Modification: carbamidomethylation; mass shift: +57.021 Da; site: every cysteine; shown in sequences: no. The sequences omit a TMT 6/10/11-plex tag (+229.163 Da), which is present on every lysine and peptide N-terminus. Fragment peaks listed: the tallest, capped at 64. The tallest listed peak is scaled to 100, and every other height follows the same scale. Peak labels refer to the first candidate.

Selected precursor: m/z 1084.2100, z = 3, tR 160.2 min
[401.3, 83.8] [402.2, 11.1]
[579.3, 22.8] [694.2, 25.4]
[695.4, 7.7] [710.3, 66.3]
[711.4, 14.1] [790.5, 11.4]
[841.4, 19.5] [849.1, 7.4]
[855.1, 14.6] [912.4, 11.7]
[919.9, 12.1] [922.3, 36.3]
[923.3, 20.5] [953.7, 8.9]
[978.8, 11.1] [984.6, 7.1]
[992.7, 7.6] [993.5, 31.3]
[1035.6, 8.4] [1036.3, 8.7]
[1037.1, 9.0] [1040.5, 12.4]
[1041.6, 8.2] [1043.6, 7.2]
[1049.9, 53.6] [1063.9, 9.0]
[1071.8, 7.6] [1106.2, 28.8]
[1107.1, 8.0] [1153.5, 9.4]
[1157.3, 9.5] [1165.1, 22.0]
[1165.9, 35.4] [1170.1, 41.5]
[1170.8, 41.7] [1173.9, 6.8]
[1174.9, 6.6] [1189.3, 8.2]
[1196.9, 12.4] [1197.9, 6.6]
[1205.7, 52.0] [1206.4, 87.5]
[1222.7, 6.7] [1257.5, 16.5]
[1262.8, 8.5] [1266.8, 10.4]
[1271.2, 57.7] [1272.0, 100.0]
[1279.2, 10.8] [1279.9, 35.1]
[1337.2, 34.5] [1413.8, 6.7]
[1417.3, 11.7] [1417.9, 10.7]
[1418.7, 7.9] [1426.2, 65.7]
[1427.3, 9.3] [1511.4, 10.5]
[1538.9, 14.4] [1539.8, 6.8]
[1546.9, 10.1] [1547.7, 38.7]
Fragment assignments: y3 +PER (401.3); y6 +PPD (710.3); y7 +M (841.4); y8 +A (912.4); y9 +Q (1040.5); y10 +L (1153.5); y11 +L (1266.8); y12 +F (1413.8); y17²⁺ (1165.1); y19²⁺ +LD (1279.2); y22³⁺ +FDD (978.8); b3 +SFD (579.3); b4 +D (694.2); b6 +LD (922.3); b7 +N (1036.3); b9²⁺ +WK (790.5); b10²⁺ +E (855.1); b11²⁺ +E (919.9); b13²⁺ +FL (1049.9); b14²⁺ +L (1106.2); b15²⁺ +Q (1170.1); b16²⁺ +A (1205.7); b17²⁺ +M (1271.2); b22²⁺ (1538.9); y3+i (402.2); b4+i (695.4); y6+i (711.4); b6+i (923.3); y9+i (1041.6)
Possible identities:
1. SFDDLDNWKEEFLLQAMPPDPER 0.99
Molecular formula: C141[13C]8H222N32[15N]2O45S
Calculated mass: 3249.6058 Da
Precursor error: +0.7 ppm
Matched intensity: 50%
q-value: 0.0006
Protein: Ras-related protein Rab-7A (PAPYR_280, A0ABQ8UVA7)
Species: Paratrimastix pyriformis
Neutral mass: 3249.608 Da

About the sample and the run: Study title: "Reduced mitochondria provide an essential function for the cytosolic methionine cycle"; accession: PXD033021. Organism of origin: Paratrimastix pyriformis. Experimental condition: material: cells; tmt channels: differential centrifugation subcellular fractions (LOPIT). Protease for the digest: trypsin. Fragment spectra were generated by CID and measured on Orbitrap Fusion. Fragment m/z values are accurate only to about 0.5.